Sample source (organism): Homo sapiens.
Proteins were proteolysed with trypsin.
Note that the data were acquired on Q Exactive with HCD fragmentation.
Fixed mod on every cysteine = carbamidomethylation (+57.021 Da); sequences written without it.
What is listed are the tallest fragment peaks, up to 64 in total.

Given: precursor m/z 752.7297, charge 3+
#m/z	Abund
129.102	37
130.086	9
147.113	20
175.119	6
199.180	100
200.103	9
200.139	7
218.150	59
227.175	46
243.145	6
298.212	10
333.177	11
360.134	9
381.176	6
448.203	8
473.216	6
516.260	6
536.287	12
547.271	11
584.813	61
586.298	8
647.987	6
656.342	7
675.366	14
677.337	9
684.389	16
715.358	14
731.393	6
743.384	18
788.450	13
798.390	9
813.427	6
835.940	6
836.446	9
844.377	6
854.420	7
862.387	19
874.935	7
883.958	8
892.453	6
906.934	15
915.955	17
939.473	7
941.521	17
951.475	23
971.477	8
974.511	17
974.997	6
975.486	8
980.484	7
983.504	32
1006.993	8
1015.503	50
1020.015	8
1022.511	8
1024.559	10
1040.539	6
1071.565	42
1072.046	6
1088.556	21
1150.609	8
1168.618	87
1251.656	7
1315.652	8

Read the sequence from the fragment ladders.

Neutral mass 2255.167 Da (precursor m/z 752.7297, 3+).

Reading the y ions from the C-terminus, with water plus a proton (19.018) as the start:
y1 147.113: +128.095 = K
y2 218.150: +71.037 = A
y3 333.177: +115.027 = D
y4 448.203: +115.026 = D
y5 547.271: +99.068 = V
y6 675.366: +128.095 = K
y7 788.450: +113.084 = L/I
y ion 974.511: +186.061 = a mass that would fit W, or A + D, or E + G
y ion 1071.565: +97.054 = P
y ion 1168.618: +97.053 = P
y ion 1315.652: +147.034 = M(+15.99)
The whole peptide (MH+) lies 940.52 above the last y ion, matching a gap, left open

b series | from N-terminus | start H+ (1.007):
b2 227.175: +226.168 = a gap consistent with L/I + L/I
b3 298.212: +71.037 = A
b5 586.298: +288.086 = a mass that would fit C(+57.02) + Q
b7 813.427: +227.129 = a mass that would fit A + R, or L/I + N, or Q + V
b8 941.521: +128.094 = K
b9 1088.556: +147.035 = M(+15.99)

Combined: <226.168>A<288.086><227.129>KM(ox)PP<186.061>LKVDDAK. These steps give only the mass of each gap. I and L are not distinguished.

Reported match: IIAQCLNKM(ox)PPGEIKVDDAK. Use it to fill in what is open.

226.168 = II (calculated 226.168)
288.086 = QC(cam) (calculated 288.089)
227.129 = LN (calculated 227.127)
186.061 = GE (calculated 186.064)
Calculated mass 2255.165 Da; observed 2255.167 Da.

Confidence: confident, 99%
Explained peaks: a2 (199.180); y11 (1168.618); y11^2 (584.813); y2 (218.150); y18^2 (1015.503); b2 (227.175); y10 (1071.565); y1-H2O (129.102); y18-CH4SO^2 (983.504); b9 (1088.556); y1 (147.113); b8 (941.521); y16^2 (915.955); y9 (974.511); y6 (675.366); y7 (788.450); y10^2 (536.287); y3 (333.177); y5 (547.271); b9-CH4SO (1024.559); b3 (298.212); y15^2+i (836.446); int(AQ) (200.103); int(AQC) (360.134); y1-NH3 (130.086); y18^3 (677.337); y18-NH3^2 (1006.993); y11-H2O (1150.609); y12 (1315.652); y4 (448.203); b18^2 (1020.015); y16-CH4SO^2 (883.958); b5 (586.298); y17-NH3^2 (971.477); y2-H2O (200.139); y12-CH4SO (1251.656); int(NK) (243.145); int(CLNK) (516.260); b7 (813.427); int(PPGE) (381.176); parent-CH4SO^3 (731.393); y19^2 (1072.046); int(IAQC) (473.216); y15^2 (835.940)